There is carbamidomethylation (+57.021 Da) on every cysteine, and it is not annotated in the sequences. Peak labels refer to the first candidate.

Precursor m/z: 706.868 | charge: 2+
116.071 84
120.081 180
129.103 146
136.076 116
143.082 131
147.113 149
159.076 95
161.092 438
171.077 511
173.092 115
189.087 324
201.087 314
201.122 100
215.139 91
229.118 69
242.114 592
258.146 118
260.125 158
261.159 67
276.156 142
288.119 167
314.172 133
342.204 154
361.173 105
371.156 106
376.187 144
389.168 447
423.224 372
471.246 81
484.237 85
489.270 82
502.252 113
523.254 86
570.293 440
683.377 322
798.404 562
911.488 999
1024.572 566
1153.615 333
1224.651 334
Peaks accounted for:
- 120.081: F immonium
- 129.103: y1-H2O
- 147.113: y1
- 159.076: SA internal
- 161.092: a2
- 171.077: b2-H2O
- 173.092: AE-CO internal
- 189.087: b2
- 201.087: AE internal
- 201.122: LD-CO internal
- 229.118: LD internal
- 242.114: b3-H2O
- 258.146: y2-H2O
- 260.125: b3
- 261.159: IF internal
- 276.156: y2
- 288.119: SAE internal
- 314.172: AEI internal
- 342.204: ILD internal
- 361.173: a4
- 371.156: b4-H2O
- 376.187: DIF internal
- 389.168: b4
- 423.224: y3
- 471.246: EILD internal
- 484.237: b5-H2O
- 489.270: LDIF internal
- 502.252: b5
- 523.254: DIFF internal
- 570.293: y4
- 683.377: y5
- 798.404: y6
- 911.488: y7
- 1024.572: y8
- 1153.615: y9
- 1224.651: y10
Candidate: TSAEILDIFFEK, 99%
PTMs: none
Elemental formula: C66H101N13O21
Matched intensity: 96%
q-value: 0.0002
From protein: DNA-directed RNA polymerase subunit beta (rpoB, Q9KV30)
Protein's organism: Vibrio cholerae
Observed mass: 1411.721 Da

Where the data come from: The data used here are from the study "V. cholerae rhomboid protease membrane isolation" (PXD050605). Organism(s): Vibrio cholerae O1 biovar El Tor str. N16961. Membrane fractions of Vibrio cholerae wild type, a glpG deletion mutant and an rssP insertion mutant were compared by label-free proteomics. The aim was to find proteins that need the rhomboid proteases GlpG or RssP for membrane localization. Conditions of this sample: strain: N16961; material: membrane fraction; fraction: gel band 10. The proteins were cleaved with trypsin. The measurements were made on Orbitrap Fusion Lumos.